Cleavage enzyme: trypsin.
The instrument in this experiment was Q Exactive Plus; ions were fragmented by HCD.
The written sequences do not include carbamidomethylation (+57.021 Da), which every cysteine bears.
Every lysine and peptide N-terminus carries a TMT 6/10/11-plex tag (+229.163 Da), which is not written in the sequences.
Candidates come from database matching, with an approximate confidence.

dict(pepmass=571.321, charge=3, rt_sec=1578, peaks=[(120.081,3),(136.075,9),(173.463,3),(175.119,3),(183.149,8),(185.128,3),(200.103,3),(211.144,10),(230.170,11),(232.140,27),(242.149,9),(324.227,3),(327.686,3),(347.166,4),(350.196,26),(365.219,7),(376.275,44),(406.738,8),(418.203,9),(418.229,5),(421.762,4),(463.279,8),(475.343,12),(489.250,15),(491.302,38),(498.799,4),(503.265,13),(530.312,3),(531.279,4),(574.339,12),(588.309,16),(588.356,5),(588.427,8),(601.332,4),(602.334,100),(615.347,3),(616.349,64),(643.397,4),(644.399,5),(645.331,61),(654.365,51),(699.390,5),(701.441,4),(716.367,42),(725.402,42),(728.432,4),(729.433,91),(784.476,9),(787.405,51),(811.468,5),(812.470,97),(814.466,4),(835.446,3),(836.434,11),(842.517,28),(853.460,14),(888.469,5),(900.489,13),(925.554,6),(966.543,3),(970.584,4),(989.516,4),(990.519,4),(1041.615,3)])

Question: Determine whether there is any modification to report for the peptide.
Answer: None.

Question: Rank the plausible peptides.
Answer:
  DSGIPLIAAGGIADGR (confidence 0.99)

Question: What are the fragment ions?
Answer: 175.119: y(1)+ | 183.149: internal IP-CO | 185.128: internal IA | 200.103: internal AAG | 211.144: internal IP | 230.170: tag ion | 232.140: y(2)+ | 242.149: internal GIA | 324.227: internal IPL | 347.166: y(3)+ | 418.203: y(4)+ | 489.250: b(3)+ | 574.339: a(4)+ | 588.309: y(6)+ | 602.334: b(4)+ | 645.331: y(7)+ | 699.390: b(5)+ | 716.367: y(8)+ | 784.476: a(6)+ | 787.405: y(9)+ | 812.470: b(6)+ | 900.489: y(10)+ | 925.554: b(7)+